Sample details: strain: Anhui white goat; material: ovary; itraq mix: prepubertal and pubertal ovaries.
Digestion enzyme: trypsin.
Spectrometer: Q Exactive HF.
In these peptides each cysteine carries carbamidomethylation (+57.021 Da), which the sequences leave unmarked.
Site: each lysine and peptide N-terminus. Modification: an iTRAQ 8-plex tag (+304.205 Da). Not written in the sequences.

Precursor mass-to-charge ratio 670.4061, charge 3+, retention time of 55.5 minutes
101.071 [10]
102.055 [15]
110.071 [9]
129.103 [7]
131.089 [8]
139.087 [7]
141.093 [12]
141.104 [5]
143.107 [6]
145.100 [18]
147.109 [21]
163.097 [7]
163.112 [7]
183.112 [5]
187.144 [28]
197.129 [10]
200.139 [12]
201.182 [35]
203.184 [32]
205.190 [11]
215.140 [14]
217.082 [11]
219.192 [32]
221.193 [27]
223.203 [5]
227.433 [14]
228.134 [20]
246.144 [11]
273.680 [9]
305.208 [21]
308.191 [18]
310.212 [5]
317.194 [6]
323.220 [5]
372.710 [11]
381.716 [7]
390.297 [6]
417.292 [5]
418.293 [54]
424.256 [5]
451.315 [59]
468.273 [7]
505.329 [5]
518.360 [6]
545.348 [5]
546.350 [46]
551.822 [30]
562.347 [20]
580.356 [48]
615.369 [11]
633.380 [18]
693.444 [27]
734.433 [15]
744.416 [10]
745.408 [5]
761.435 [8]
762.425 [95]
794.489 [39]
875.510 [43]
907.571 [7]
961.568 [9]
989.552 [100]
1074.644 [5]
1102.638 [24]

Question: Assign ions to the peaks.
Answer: y1 at 451.315, y2 at 580.356, y3 at 693.444, y4 at 794.489, y5 at 907.571, b1 at 418.293, b2 at 546.350, b3 at 633.380, b4 at 762.425, b5 at 875.510, b6 at 989.552, b7 at 1102.638, y2-H2O at 562.347, b3-H2O at 615.369, b4-H2O at 744.416, b4-NH3 at 745.408, a1 at 390.297, a2 at 518.360, a4 at 734.433, a7 at 1074.644, IN-CO internal at 200.139, SE internal at 217.082, IN internal at 228.134, immonium Q at 101.071, immonium E at 102.055, tag ion at 305.208

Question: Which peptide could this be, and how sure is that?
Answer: LQSEINLLTLEK [very strong, 99%]

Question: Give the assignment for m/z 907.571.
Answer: At m/z 907.571: y5, corresponding to the last 5 residues (LTLEK), charge 1+.

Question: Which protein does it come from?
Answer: Centrosomal protein of 120 kDa (A0A8C2P800), residues 889 to 900; number of other genes with the same peptide: 5.

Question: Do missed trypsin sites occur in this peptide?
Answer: Missed sites: 0.